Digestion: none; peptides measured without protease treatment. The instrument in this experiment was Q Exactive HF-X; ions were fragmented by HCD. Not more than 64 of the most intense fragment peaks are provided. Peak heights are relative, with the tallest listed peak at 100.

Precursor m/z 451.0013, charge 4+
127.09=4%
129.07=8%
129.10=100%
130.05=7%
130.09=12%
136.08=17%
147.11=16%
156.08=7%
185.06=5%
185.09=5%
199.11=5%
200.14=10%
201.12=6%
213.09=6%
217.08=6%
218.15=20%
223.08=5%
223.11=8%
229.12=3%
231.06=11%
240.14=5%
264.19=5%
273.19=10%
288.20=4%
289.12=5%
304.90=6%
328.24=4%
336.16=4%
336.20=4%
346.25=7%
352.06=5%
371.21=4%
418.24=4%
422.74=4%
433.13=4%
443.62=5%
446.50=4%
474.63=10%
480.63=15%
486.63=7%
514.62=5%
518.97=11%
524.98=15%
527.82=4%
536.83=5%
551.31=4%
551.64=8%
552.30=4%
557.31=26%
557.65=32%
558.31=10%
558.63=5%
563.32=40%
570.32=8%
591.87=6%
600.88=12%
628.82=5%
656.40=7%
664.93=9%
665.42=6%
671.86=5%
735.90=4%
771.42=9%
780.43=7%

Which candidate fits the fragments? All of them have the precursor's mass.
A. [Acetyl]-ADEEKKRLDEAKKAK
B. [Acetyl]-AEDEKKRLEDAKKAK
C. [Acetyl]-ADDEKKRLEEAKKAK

C
Matched b and y fragment ions: 8 for A, 7 for B and 13 for C.

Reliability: almost certain
Assignments: 129.10 (y1-H2O), 130.09 (y1-NH3), 147.11 (y1), 200.14 (y2-H2O), 201.12 (y2-NH3), 218.15 (y2), 273.19 (y5^2+), 328.24 (y3-H2O), 346.25 (y3), 422.74 (y14^4+), 443.62 (y11^3+), 446.50 (precursor-H2O^4+), 486.63 (y12^3+), 524.98 (y13^3+), 527.82 (y9-H2O^2+), 536.83 (y9^2+), 552.30 (b14^3+), 563.32 (y14^3+), 591.87 (y10-H2O^2+), 600.88 (y10^2+), 628.82 (b10^2+), 664.93 (y11^2+)